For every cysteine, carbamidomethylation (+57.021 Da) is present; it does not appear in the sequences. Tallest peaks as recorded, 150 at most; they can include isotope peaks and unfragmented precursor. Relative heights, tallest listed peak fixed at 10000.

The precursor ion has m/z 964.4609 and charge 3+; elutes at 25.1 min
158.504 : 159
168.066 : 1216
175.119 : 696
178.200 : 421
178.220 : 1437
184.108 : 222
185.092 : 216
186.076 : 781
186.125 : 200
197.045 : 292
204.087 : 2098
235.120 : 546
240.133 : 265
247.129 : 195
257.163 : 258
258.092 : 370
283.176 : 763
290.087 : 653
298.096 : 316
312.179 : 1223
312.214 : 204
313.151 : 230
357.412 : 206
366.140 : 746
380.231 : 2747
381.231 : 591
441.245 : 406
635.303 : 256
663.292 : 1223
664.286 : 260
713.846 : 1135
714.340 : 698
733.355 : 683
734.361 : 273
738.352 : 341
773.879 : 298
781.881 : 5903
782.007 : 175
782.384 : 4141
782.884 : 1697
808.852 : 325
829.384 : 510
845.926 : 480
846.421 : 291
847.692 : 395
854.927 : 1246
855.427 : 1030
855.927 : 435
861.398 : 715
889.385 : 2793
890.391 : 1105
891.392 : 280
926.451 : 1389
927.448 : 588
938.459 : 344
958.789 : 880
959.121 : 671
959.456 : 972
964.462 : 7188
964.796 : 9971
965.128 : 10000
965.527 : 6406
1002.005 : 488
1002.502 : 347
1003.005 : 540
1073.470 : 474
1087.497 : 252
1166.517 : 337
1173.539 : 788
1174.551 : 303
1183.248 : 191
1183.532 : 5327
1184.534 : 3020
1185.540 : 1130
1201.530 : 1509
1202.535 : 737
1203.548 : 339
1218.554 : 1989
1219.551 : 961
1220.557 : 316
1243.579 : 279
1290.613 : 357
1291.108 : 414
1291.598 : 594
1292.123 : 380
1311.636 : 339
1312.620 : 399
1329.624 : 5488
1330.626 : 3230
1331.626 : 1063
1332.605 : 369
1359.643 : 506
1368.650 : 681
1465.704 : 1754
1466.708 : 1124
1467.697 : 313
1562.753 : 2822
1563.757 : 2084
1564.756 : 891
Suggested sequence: SRTCSAPEPSQKPPGKPCPGPAYEHR (confident, 99%)
Theoretical neutral mass: 2890.3603 Da; Matched intensity: 78%; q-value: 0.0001; Species: Macaca mulatta; Observed mass: 2890.361 Da
Ions assigned: 965.128 p+++ iso2, 964.796 p+++ iso1, 964.462 p+++, 781.881 y14++, 1329.624 b12, 1183.532 y10, 782.384 y14++ iso1, 1330.626 b12 iso1, 1184.534 y10 iso1, 1562.753 y14, 889.385 b8, 380.231 int(KPPG), 1563.757 y14 iso1, 1465.704 y13, 782.884 y14++ iso2, 1201.530 b11, 926.451 y8, 854.927 b16++, 312.179 y2, 663.292 b6, 713.846 b13++, 1185.540 y10 iso2, 1466.708 y13 iso1, 890.391 b8 iso1, 1331.626 b12 iso2, 855.427 b16++ iso1, 959.456 p-NH3+++ iso2, 1564.756 y14 iso2, 958.789 p-NH3+++, 1173.539 a11, 283.176 int(PGK), 1202.535 b11 iso1, 175.119 y1, 733.355 y13++, 1368.650 y12, 959.121 p-NH3+++ iso1, 381.231 int(KPPG) iso1, 927.448 y8 iso1, 1003.005 y18++ iso2, 1002.005 y18++, 845.926 y15++, 1073.470 b10, 855.927 b16++ iso2, 1291.108 b24++ iso1, 441.245 int(PSQK), 258.092 int(PC), 1290.613 b24++, 1002.502 y18++ iso1, 1203.548 b11 iso2, 1311.636 y11, 1166.517 y10-NH3, 1174.551 a11 iso1, 846.421 y15++ iso1, 891.392 b8 iso2, 257.163 int(QK), 313.151 int(PSQ), 185.092 int(PS), 186.125 int(GK)

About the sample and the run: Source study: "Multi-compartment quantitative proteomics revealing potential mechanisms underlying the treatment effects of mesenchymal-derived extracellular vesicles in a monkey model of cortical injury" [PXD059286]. Biological source: Macaca mulatta. Aged female rhesus monkeys received a cortical injury to the hand area of primary motor cortex and were given intravenous vehicle (PBS) or mesenchymal stromal cell-derived extracellular vesicles; brain tissue, CSF and plasma proteomes were profiled over time. These runs are depleted plasma collected 14 days after injury, before the second infusion, from six monkeys. Experimental condition: material: depleted plasma; health: cortical injury of primary motor cortex; time: 14 days after injury (before second infusion). The digestion used trypsin. Setup: Orbitrap Fusion Lumos, HCD.